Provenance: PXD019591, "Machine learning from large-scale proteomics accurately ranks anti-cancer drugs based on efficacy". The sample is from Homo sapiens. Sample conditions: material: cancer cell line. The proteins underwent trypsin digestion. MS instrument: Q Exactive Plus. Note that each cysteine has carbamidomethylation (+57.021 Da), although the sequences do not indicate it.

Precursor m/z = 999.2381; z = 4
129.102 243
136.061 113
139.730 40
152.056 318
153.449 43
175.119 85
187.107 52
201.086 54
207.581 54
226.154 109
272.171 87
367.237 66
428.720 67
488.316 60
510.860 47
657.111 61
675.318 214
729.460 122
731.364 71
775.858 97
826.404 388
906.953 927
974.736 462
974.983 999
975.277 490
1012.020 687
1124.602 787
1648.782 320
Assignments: 175.119 -> y1 +R; 488.316 -> y4 +SIL; 729.460 -> y6 +IQ; 906.953 -> y16^2; 1012.020 -> y18^2 +PL; 1124.602 -> y20^2 +PK; 826.404 -> b8; 675.318 -> b13-H3PO4^2; 1648.782 -> b16-H3PO4; 974.736 -> p-H3PO4^4; 201.086 -> internal EA; 226.154 -> internal PK; 974.983 -> p-H3PO4^4+i
Top candidate: [-17.0265]-QASASERLPS[+79.9663]VEEAEVPKPLPPASKDEDEDIQSILR 0.50